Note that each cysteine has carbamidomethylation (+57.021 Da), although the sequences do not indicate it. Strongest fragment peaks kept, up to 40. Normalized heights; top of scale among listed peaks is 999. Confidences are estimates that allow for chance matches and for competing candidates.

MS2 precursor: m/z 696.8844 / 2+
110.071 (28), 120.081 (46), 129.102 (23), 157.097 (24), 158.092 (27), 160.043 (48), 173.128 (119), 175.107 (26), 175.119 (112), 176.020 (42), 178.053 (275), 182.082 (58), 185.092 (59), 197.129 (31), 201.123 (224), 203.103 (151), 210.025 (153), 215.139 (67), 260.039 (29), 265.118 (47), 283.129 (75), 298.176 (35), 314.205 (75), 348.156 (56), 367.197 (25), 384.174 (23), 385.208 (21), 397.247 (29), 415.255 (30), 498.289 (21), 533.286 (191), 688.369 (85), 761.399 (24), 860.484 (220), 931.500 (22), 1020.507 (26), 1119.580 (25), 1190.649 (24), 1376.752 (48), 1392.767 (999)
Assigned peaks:
175.119 y1
533.286 y4
761.399 y6
931.500 y8
860.484 b7
1020.507 b8
1119.580 b9
158.092 y1-NH3
688.369 p-NH3(2+)
1392.767 p
Interpretation: QYK[Trimethyl]GIIDCVVR, highly likely
Elemental formula: C62H105N17O17S; Calculated monoisotopic mass: 1391.7595 Da; Error: -3.8 ppm; Bond coverage: 6 of 10; Neutral mass: 1391.754 Da

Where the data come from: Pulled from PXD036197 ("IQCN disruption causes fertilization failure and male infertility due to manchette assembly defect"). The analysed material came from Mus musculus. Recorded for this sample: strain: C57BL/6J; material: testis; time: 8 weeks of age; extract: calmodulin immunoprecipitation eluate. Cleaved with trypsin. MS/MS acquired on Q Exactive HF. Processing: isotope clusters collapsed and converted to charge 1; other peaks left as measured.